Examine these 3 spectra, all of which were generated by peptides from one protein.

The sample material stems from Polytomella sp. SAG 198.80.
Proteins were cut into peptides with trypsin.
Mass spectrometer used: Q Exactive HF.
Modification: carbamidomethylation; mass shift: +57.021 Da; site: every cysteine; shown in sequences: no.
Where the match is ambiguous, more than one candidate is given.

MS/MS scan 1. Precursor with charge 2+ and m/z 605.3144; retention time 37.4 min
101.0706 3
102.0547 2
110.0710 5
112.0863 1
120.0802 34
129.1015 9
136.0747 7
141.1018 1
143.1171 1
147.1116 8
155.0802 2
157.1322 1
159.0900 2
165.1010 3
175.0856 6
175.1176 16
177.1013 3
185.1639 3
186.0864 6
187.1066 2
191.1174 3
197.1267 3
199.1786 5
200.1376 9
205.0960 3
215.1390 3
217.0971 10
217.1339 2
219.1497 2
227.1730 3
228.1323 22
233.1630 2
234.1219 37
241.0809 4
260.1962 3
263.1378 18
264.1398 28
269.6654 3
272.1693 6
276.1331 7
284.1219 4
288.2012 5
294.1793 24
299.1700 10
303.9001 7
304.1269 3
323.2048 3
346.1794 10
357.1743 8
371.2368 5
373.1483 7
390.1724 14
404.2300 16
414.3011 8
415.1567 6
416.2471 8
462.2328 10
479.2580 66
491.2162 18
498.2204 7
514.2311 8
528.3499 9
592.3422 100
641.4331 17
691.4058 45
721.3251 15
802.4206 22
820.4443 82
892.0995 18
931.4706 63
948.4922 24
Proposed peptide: NFQEVLGQFK
Certainty: almost certain
Peak labels:
Imm-Q: 101.0706
Imm-E: 102.0547
Imm-F: 120.0802
y1-H2O: 129.1015
y1: 147.1116
internal-GQ: 186.0864
a2: 234.1219
internal-FQ: 276.1331
y2: 294.1793
internal-LGQ: 299.1700
internal-QEV: 357.1743
b3-NH3: 373.1483
b3: 390.1724
y4-NH3: 462.2328
y4: 479.2580
y5: 592.3422
y6: 691.4058
y7: 820.4443
y8-NH3: 931.4706
y8: 948.4922

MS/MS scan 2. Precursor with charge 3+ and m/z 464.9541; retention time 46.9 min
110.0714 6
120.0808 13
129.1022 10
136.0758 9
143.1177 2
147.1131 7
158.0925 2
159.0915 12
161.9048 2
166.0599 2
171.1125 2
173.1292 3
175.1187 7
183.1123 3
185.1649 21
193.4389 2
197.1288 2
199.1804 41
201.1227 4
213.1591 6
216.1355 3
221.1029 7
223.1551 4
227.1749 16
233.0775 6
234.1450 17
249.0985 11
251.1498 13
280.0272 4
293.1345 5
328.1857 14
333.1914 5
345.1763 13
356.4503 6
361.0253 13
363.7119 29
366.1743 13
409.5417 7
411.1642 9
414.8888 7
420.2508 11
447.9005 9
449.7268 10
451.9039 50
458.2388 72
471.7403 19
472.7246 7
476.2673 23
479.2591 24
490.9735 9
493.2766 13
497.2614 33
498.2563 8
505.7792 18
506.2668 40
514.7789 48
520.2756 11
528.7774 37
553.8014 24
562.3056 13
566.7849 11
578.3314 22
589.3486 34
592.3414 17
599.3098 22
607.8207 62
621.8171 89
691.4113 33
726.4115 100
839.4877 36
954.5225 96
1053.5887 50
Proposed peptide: LLLVDIHLLESK
Certainty: almost certain
Peak labels:
Imm-H: 110.0714
y1-H2O: 129.1022
y1: 147.1131
a2: 199.1804
y2-H2O: 216.1355
b2: 227.1749
y2: 234.1450
internal-LVD: 328.1857
y3-H2O: 345.1763
y6²⁺: 363.7119
internal-DIH: 366.1743
y7²⁺: 420.2508
y4: 476.2673
internal-DIHL: 479.2591
internal-HLLE: 493.2766
y5: 589.3486
y6: 726.4115
y7: 839.4877
y8: 954.5225
y9: 1053.5887

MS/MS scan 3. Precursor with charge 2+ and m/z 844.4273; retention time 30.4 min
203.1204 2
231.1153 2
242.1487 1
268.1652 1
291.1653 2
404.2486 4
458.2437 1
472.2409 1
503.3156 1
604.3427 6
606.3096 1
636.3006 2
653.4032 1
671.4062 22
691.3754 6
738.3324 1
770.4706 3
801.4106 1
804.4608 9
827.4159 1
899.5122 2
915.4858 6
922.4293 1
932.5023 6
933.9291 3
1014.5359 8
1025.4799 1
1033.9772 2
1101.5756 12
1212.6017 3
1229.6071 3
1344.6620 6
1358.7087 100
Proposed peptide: VMLDQSDEVPAVIGSK
Certainty: almost certain
Peak labels:
a2: 203.1204
b2: 231.1153
internal-VPA: 268.1652
y3: 291.1653
y4: 404.2486
y5: 503.3156
y12-H2O²⁺: 606.3096
y7-H2O: 653.4032
y7: 671.4062
y8: 770.4706
y9: 899.5122
y10: 1014.5359
y11: 1101.5756
y12-NH3: 1212.6017
y13: 1344.6620

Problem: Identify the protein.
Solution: PCI domain-containing protein (PPAR00522_LOCUS14020, A0A7S0V359, Polytomella parva).

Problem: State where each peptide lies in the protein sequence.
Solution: LLLVDIHLLESK (161-172), VMLDQSDEVPAVIGSK (255-270), NFQEVLGQFK (297-306).

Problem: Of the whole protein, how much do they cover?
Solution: 38 of 421 residues (9%).